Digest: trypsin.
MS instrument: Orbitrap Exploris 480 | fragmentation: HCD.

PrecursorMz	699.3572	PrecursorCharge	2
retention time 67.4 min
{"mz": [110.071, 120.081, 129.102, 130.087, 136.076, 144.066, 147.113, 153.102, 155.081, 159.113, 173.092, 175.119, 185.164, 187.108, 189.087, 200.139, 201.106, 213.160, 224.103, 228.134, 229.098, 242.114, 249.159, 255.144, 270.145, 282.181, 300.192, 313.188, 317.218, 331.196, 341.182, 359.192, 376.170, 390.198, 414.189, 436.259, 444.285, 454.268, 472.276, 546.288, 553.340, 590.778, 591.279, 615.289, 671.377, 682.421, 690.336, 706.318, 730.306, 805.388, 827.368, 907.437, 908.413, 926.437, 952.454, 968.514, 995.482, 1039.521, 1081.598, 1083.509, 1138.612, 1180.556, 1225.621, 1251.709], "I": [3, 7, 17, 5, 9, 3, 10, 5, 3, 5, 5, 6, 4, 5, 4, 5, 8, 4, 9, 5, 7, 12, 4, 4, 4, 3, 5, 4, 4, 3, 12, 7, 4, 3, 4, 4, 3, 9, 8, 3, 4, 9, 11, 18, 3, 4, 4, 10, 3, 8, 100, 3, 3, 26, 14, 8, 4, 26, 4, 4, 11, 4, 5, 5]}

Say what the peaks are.
* 175.119 = y1 +R
* 615.289 = y5
* 827.368 = y7 +PD
* 414.189 = y7^2+
* 926.437 = y8 +V
* 1039.521 = y9 +L
* 1225.621 = y11 +SV
* 173.092 = b2 +AT
* 359.192 = b4 +SV
* 472.276 = b5 +L
* 155.081 = b2-H2O
* 242.114 = b3-H2O
* 341.182 = b4-H2O
* 454.268 = b5-H2O
* 553.340 = b6-H2O
* 331.196 = a4
* 444.285 = a5
* 159.113 = internal-SV-CO
* 185.164 = internal-VL-CO
* 187.108 = internal-SV
* 189.087 = internal-TS
* 213.160 = internal-VL
* 282.181 = internal-SVL-H2O
* 300.192 = internal-SVL
* 136.076 = immonium Y

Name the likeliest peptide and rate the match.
{"ATSVLVPDGYGYR": "99%"}
Probably co-isolated: AIRDLAAQELGLK [z=2] - y1 147.113, y3 317.218, b9 968.514, b10 1081.598, b12 1251.709